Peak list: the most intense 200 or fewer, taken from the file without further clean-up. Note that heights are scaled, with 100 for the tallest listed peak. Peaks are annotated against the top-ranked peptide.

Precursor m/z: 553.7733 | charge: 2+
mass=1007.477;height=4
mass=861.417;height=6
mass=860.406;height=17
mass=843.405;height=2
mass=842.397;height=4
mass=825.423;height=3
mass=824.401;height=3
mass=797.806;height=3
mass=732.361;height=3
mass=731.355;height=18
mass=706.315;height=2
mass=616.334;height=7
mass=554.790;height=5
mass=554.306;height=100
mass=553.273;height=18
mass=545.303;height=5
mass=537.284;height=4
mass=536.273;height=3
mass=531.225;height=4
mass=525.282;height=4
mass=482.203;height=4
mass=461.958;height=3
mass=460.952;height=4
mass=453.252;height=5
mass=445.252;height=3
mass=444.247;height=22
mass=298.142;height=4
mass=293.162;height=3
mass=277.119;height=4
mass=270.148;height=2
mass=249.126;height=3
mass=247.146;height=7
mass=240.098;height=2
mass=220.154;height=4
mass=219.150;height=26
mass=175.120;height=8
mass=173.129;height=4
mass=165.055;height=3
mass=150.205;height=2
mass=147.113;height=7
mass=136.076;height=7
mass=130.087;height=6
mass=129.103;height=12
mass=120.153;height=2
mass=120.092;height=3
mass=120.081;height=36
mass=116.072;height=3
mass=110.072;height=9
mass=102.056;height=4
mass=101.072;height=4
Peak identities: 147.113 y1 +K, 444.247 y4 +PAE, 545.303 y5 +T, 616.334 y6 +A, 731.355 y7 +N(deam), 860.406 y8 +E, 1007.477 y9 +F, 247.146 b2 +VF, 129.103 y1-H2O, 130.087 y1-NH3, 842.397 y8-H2O, 219.150 a2, 249.126 FE-CO internal, 270.148 ATP internal, 277.119 FE internal, 298.142 PAE internal, 102.056 immonium E, 120.081 immonium F, 220.154 a2 isotope, 445.252 y4 isotope, 732.361 y7 isotope, 843.405 y8-H2O isotope
ID: VFEN(deam)ATPAEK
Reliability: firm
Other possibilities: -
Mods: deamidation on N4; Molecular formula: C49H75N11O18; Calculated monoisotopic mass: 1105.5292 Da; Mass error: +2.6 ppm; Protein match: Large ribosomal subunit protein mL67 (MHR1, Q06630); Species: Saccharomyces cerevisiae; Precursor neutral mass: 1105.532 Da; Stretches of unproven order: P7-E9

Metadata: Sampled organism(s): Saccharomyces cerevisiae. Experimental condition: material: mitochondria; genotype: fmp40 deletion; method: Orbitrap Exploris 480, DDA positive mode. Digestion of the proteins employed trypsin. Tandem mass spectra were obtained by HCD.